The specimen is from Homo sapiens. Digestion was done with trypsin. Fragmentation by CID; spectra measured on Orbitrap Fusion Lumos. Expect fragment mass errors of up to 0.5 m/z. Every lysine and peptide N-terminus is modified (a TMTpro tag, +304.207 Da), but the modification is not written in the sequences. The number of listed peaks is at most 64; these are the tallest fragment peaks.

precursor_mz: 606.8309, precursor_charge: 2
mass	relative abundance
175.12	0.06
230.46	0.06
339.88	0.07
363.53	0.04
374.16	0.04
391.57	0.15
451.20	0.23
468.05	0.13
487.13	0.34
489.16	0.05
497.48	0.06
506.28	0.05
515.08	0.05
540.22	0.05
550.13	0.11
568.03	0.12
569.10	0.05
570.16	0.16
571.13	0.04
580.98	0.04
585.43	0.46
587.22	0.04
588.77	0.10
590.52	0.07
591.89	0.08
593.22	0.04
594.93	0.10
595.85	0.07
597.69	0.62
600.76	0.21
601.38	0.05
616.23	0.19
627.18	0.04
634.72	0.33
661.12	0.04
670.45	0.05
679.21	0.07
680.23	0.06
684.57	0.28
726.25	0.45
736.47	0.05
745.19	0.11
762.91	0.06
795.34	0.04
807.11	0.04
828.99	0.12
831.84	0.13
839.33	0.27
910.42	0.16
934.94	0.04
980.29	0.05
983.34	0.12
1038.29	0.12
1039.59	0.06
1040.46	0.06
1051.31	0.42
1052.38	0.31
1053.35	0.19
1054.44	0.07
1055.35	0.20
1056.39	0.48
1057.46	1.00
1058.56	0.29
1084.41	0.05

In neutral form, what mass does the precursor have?
1211.647 Da, calculated as (m/z − 1.00728) × 2.

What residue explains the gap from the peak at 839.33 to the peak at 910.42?
The residue mass of alanine (A) is 71.04, which matches the gap of 71.09.

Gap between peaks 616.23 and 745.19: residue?
The distance between the peaks is 128.96, which fits the residue mass of glutamate (E), 129.04.

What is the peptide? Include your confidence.
YEEIAQR
Confidence: 0.99

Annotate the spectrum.
175.12 y1; 374.16 y3; 487.13 y4; 616.23 y5; 745.19 y6; 468.05 b1; 726.25 b3; 839.33 b4; 910.42 b5; 1038.29 b6; 597.69 p-H2O 2+

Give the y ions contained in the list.
y1, y3, y4, y5 and y6.

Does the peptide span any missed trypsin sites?
Count: 0.

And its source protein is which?
Keratin, type II cytoskeletal 6A (KRT6A, P02538), residues 341 to 347; number of other genes with the same peptide: 5.

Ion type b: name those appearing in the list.
b1, b3, b4, b5 and b6.